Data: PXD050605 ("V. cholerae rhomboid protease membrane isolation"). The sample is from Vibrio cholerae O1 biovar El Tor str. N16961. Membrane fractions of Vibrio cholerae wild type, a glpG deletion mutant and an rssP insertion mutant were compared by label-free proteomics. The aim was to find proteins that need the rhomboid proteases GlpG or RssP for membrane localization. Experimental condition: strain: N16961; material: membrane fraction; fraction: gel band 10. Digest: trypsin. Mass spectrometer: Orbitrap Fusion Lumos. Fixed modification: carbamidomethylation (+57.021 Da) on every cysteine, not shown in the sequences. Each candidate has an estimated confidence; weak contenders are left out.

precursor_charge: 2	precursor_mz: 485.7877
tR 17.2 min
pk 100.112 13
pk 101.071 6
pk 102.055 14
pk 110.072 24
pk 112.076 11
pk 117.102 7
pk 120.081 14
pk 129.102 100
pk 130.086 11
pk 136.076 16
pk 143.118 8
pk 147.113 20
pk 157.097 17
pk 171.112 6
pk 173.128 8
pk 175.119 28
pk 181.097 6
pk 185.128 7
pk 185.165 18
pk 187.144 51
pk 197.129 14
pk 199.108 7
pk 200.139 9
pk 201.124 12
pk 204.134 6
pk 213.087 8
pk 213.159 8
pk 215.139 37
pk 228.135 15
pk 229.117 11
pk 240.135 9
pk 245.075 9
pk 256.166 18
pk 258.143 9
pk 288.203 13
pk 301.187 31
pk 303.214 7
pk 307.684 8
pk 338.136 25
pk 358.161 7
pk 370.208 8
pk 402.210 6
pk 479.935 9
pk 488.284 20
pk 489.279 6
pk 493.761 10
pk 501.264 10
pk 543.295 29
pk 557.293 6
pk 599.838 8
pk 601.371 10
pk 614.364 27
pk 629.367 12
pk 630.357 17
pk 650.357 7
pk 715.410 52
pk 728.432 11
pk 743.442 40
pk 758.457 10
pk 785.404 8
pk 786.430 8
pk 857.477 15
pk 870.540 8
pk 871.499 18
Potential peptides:
1. VQLAVDAVR 0.90
Modifications: none; Molecular formula: C42H75N13O13; Theoretical neutral mass: 969.5607 Da; Intensity explained: 13%; Observed mass: 969.561 Da
Ion assignments: 175.119 y1, 630.357 y6, 743.442 y7, 871.499 y8, 228.135 b2, 200.139 a2, 101.071 immonium Q
Likely also present: GVTLVEEVKAEPGK (3+, m/z 485.94): 147.113 y1, 157.097 b2, 204.134 y2, 258.143 b3, 301.187 y3, 629.367 y6, 728.432 y7, 857.477 y8